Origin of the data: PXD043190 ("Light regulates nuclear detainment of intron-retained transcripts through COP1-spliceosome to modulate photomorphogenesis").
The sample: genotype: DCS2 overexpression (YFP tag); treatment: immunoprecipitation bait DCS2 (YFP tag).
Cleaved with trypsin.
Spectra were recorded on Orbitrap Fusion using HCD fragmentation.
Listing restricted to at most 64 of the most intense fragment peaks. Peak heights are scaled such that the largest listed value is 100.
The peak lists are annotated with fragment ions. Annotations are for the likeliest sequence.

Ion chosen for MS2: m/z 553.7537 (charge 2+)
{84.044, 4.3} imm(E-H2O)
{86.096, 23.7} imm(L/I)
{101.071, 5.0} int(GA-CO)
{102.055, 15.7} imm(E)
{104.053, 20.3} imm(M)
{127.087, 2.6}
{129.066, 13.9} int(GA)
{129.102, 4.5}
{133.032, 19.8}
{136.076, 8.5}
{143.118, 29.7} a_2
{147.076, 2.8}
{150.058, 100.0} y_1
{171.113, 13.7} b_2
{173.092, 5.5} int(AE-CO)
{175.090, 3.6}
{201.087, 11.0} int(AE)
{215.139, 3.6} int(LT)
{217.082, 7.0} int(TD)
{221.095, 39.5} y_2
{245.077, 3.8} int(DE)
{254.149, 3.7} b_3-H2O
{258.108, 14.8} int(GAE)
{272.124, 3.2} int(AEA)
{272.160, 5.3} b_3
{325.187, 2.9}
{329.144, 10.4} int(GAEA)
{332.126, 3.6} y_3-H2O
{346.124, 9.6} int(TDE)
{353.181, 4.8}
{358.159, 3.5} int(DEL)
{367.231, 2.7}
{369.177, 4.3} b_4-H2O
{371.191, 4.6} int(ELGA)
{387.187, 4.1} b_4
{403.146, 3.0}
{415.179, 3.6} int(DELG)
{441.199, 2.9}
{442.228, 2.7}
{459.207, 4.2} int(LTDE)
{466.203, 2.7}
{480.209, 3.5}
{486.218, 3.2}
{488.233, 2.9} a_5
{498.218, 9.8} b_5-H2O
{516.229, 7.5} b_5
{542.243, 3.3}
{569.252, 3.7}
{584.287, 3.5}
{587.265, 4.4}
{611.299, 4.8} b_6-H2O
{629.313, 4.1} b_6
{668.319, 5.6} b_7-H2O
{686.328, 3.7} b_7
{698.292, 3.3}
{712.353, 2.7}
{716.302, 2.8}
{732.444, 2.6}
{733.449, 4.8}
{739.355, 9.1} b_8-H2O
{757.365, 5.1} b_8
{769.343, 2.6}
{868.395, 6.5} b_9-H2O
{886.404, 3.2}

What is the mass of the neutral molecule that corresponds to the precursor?
Subtract 1.00728 from the m/z and multiply the result by 2: 1105.493 Da.

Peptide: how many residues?
Residue count: 11.

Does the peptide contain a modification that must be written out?
No, there is none to report.

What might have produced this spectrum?
GLTDELGAEAM [very strong]

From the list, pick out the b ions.
b2, b3, b4, b5, b6, b7 and b8.